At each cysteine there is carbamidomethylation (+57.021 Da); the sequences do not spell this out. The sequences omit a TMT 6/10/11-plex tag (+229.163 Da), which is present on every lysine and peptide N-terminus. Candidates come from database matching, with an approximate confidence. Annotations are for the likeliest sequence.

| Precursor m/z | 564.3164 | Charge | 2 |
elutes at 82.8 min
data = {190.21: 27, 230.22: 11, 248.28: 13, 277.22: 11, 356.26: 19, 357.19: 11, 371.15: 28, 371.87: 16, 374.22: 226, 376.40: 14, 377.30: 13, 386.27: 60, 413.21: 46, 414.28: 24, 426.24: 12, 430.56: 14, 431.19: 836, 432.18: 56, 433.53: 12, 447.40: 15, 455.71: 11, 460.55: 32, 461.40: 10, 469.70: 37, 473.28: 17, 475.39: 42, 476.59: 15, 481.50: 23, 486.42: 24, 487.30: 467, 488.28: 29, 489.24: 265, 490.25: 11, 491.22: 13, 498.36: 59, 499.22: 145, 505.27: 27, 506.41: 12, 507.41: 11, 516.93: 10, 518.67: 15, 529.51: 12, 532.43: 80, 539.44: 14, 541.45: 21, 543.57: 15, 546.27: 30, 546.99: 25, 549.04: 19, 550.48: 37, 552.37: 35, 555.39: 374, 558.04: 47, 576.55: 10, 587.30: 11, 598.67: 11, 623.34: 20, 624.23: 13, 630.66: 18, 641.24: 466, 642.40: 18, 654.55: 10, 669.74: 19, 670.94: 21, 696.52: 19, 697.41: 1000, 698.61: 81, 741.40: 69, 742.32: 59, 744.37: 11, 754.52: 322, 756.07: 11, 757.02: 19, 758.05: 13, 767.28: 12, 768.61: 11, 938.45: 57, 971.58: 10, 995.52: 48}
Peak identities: 190.21: y2, 374.22: y4, 431.19: y5, 641.24: y7, 386.27: b2, 487.30: b3, 697.41: b5, 754.52: b6, 938.45: b8, 995.52: b9, 413.21: y5-H2O, 555.39: precursor-H2O 2+, 432.18: y5 M+1, 488.28: b3 M+1, 642.40: y7 M+1
Best candidate: GVTPIGPSGN
Chance of being right: 99%
Lower-ranked matches: nothing close
Modified residues: only the fixed ones | Chemical formula: C46[13C]4H83N12[15N]O16 | Calculated mass: 1126.6185 Da | Precursor mass error: -0.2 ppm | Explained intensity: 69% | Backbone bonds with an ion: 6 of 9 | Source protein: C2 domain-containing protein (PAPYR_5047, A0ABQ8UQL4) | Protein's organism: Paratrimastix pyriformis | Specificity: one end was not made by the enzyme

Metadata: The sample under study is from Paratrimastix pyriformis. Recorded for this sample: material: cells; tmt channels: differential centrifugation subcellular fractions (LOPIT). The digestion used trypsin. Instrument: Orbitrap Fusion (fragmentation by CID). Fragment m/z values are accurate only to about 0.5.